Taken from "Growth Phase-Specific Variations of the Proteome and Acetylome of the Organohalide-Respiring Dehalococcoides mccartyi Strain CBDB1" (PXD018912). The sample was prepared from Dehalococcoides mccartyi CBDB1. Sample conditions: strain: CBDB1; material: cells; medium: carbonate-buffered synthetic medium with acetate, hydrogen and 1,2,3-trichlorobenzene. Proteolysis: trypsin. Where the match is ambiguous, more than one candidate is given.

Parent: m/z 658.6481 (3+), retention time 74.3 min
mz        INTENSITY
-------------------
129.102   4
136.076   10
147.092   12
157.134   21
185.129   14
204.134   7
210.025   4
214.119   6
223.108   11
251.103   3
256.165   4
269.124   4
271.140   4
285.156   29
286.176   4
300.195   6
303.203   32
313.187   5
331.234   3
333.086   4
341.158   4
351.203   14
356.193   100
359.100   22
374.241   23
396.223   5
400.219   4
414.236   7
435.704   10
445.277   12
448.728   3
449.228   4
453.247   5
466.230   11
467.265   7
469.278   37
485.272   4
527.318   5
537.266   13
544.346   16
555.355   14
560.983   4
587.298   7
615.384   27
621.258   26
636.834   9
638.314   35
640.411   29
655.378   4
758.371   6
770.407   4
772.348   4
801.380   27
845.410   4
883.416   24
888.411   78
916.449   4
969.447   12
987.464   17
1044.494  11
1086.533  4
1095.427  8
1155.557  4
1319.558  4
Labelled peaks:
204.134 → y2 +GK
351.203 → y3 +F
466.230 → y4 +D
537.266 → y5 +A
638.314 → y6 +T
801.380 → y7 +Y
888.411 → y8 +S
1044.494 → y10 +GV
1319.558 → y12 +DC(+57.02)
185.129 → b2 +AL
256.165 → b3 +A
313.187 → b4 +G
414.236 → b5 +T
485.272 → b6 +A
655.378 → b8 +GL
770.407 → b9 +D
987.464 → b11 +C(+57.02)G
1086.533 → b12 +V
129.102 → y1-H2O
435.704 → y8-H2O++
772.348 → y15-NH3++
396.223 → b5-H2O
467.265 → b6-H2O
969.447 → b11-H2O
1155.557 → b13-H2O
157.134 → a2
333.086 → DC(+57.02)G internal
136.076 → Y immonium
Match: ALAGTAGLDC(+57.02)GVSYTADFGK
Match confidence: 0.99
Modified residues: carbamidomethylation on C10
Precursor error: +1.2 ppm
Protein's organism: Dehalococcoides mccartyi
Precursor neutral mass: 1972.922 Da